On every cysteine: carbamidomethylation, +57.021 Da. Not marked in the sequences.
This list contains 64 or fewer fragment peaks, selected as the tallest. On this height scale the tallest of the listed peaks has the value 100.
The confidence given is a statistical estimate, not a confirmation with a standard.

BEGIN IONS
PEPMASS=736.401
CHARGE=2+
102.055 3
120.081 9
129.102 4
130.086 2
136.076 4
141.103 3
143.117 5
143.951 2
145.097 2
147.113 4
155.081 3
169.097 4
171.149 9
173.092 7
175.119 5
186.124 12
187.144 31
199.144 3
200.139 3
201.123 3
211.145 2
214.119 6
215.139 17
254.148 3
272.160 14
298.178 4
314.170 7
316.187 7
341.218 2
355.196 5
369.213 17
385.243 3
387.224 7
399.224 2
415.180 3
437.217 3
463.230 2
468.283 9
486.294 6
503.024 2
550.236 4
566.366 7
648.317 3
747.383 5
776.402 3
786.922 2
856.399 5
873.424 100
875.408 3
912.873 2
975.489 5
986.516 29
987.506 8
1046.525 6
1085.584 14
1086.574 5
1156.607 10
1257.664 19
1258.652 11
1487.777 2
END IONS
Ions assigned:
175.119 y1
873.424 y7
437.217 y7^2+
986.516 y8
1085.584 y9
1156.607 y10
1257.664 y11
215.139 b2
316.187 b3
387.224 b4
486.294 b5
856.399 y7-NH3
298.178 b3-H2O
369.213 b4-H2O
468.283 b5-H2O
187.144 a2
145.097 int(TA-CO)
155.081 int(TA-H2O)
173.092 int(TA)
211.145 int(IP)
254.148 int(TAV-H2O)
272.160 int(TAV)
385.243 int(ITAV)
120.081 imm(F)
136.076 imm(Y)
Rank 1: TITAVIPYFGYAR [0.99]
Chemical formula: C71H106N16O18
Matched intensity: 68%
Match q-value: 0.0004
Residues whose order the peaks leave open: T1-I2, P7-A12

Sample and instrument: The sample analysed here came from Arabidopsis thaliana. Conditions of this sample: material: seedlings; time: 14 days; extract: anti-GFP co-immunoprecipitate. The digestion used trypsin. The spectra were recorded on Q Exactive. The software merged each recognised isotope cluster into one peak at charge 1.